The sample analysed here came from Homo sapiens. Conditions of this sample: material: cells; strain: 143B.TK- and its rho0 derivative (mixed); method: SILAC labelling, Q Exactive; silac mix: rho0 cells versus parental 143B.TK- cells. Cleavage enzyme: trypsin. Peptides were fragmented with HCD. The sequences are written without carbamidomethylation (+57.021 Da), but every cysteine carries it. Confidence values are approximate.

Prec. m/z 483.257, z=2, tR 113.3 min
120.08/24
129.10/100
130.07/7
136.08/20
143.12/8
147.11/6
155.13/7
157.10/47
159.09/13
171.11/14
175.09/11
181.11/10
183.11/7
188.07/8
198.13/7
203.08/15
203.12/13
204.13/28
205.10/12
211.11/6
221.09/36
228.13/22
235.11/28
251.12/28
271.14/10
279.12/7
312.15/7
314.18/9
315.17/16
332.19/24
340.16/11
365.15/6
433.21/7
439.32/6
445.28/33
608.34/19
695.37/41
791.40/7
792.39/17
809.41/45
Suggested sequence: [Carbamyl]-LNSYIQGK (prob. 99%)
PTMs: carbamylation on the N-terminus; Monoisotopic mass: 964.4978 Da; Explained intensity: 59%; From protein: Heme-binding protein 2 (HEBP2, Q9Y5Z4); Residues: 69-76; Taxon: Homo sapiens; Order not fixed by the main ion series: none
Ions assigned:
ion	m/z
a1	129.10
b1	157.10
y7	809.41
y6	695.37
y4	445.28
y2	204.13
y3	332.19
immonium Y	136.08
y5	608.34
y7-NH3	792.39
y3-NH3	315.17
b3-H2O	340.16
b2	271.14
y3-H2O	314.18
y7-H2O	791.40
y1	147.11
NSY internal	365.15